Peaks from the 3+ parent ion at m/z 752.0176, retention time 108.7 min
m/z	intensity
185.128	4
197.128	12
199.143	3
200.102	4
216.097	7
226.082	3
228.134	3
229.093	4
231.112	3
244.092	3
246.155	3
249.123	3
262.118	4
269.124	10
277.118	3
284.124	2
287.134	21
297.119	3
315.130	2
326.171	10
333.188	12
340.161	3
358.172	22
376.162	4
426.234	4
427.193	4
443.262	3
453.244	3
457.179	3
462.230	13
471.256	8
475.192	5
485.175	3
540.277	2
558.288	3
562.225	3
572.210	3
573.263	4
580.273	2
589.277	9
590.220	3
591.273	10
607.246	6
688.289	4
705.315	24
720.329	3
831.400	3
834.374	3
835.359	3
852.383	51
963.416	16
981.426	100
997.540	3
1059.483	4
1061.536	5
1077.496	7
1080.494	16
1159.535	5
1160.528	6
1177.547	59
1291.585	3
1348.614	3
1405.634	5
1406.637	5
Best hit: ASQALSGSFGGNPVEFNEESAR, probability 0.99
Molecular formula: C95H144N28O36 | Matched intensity: 89% | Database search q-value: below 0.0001 | From protein: Alcohol dehydrogenase, iron-containing (CT1152, Q8KDA2) | Residues: 349-370 | Species: Chlorobaculum tepidum
Explained peaks:
185.128	4	int(AL)
197.128	12	int(PV)
199.143	3	?
200.102	4	int(QA)
216.097	7	int(SQ)
226.082	3	int(NE-H2O)
228.134	3	?
229.093	4	int(GGN)
231.112	3	?
244.092	3	int(NE)
246.155	3	y(2)+
249.123	3	int(EF-CO)
262.118	4	int(FN)
269.124	10	b(3)-H2O+
277.118	3	int(EF)
284.124	2	?
287.134	21	b(3)+
297.119	3	?
315.130	2	?
326.171	10	int(PVE)
333.188	12	y(3)+
340.161	3	b(4)-H2O+
358.172	22	b(4)+
376.162	4	int(FGGN)
426.234	4	?
427.193	4	?
443.262	3	a(5)+
453.244	3	b(5)-H2O+
457.179	3	?
462.230	13	y(4)+
471.256	8	b(5)+
475.192	5	?
485.175	3	?
540.277	2	b(6)-H2O+
558.288	3	b(6)+
562.225	3	?
572.210	3	?
573.263	4	y(5)-H2O+
580.273	2	y(10)-H2O++
589.277	9	y(10)++
590.220	3	?
591.273	10	y(5)+
607.246	6	?
688.289	4	y(6)-NH3+
705.315	24	y(6)+
720.329	3	?
831.400	3	b(9)-H2O+
834.374	3	y(7)-H2O+
835.359	3	y(7)-NH3+
852.383	51	y(7)+
963.416	16	y(8)-H2O+
981.426	100	y(8)+
997.540	3	?
1059.483	4	b(12)-H2O+
1061.536	5	?
1077.496	7	b(12)+
1080.494	16	y(9)+
1159.535	5	y(10)-H2O+
1160.528	6	y(10)-NH3+
1177.547	59	y(10)+
1291.585	3	y(11)+
1348.614	3	y(12)+
1405.634	5	y(13)+
1406.637	5	y(13)+ M+1

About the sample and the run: The sample was obtained from Chlorobaculum tepidum TLS. Protease for the digest: trypsin. Peptide fragmentation: HCD.